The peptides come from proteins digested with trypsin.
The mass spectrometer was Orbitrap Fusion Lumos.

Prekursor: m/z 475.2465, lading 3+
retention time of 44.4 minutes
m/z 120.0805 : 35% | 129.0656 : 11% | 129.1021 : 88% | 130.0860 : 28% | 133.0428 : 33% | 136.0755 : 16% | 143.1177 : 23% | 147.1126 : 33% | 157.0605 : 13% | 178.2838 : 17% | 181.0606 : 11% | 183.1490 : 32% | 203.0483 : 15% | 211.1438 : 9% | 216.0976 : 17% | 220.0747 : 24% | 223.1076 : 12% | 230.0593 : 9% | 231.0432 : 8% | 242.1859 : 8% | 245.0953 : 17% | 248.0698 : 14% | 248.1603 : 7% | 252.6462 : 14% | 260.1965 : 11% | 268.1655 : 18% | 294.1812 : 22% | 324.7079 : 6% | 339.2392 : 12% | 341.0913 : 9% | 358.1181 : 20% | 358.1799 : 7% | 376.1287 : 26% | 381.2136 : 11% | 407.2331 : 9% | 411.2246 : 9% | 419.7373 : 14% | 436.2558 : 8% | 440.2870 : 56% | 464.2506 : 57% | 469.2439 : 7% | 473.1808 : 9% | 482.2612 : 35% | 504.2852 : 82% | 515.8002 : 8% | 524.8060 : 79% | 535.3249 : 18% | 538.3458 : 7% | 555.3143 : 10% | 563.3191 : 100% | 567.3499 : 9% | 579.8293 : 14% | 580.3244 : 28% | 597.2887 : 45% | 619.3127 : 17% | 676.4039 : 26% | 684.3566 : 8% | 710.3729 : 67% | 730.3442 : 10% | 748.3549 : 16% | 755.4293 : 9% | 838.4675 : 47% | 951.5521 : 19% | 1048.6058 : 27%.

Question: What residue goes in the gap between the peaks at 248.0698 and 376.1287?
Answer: The spacing of 128.0589 matches glutamine (Q), whose residue mass is 128.0586.

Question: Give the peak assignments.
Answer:
- immonium F, 120.0805
- y1-H2O, 129.1021
- y1-NH3, 130.0860
- a1, 133.0428
- y1, 147.1126
- PL-CO internal, 183.1490
- PL internal, 211.1438
- SQ internal, 216.0976
- a2, 220.0747
- b2-H2O, 230.0593
- LK internal, 242.1859
- b2, 248.0698
- y2, 294.1812
- PLK internal, 339.2392
- b3-H2O, 358.1181
- b3, 376.1287
- y3, 381.2136
- y7-NH3++, 411.2246
- y7++, 419.7373
- y4-H2O, 464.2506
- parent-H2O+++, 469.2439
- b4, 473.1808
- y4, 482.2612
- y9-H2O++, 515.8002
- y9++, 524.8060
- PLKLD internal, 567.3499
- y10-H2O++, 579.8293
- y10-NH3++, 580.3244
- y5, 597.2887
- y6, 710.3729
- y7, 838.4675
- y8, 951.5521
- y9, 1048.6058

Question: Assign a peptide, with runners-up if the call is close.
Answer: C[Carbamidomethyl]SQPLKLDTSFK
Estimated confidence: very high, 99%

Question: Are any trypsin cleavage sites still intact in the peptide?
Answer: 1, located after K6.

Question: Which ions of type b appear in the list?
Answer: b2, b3 and b4.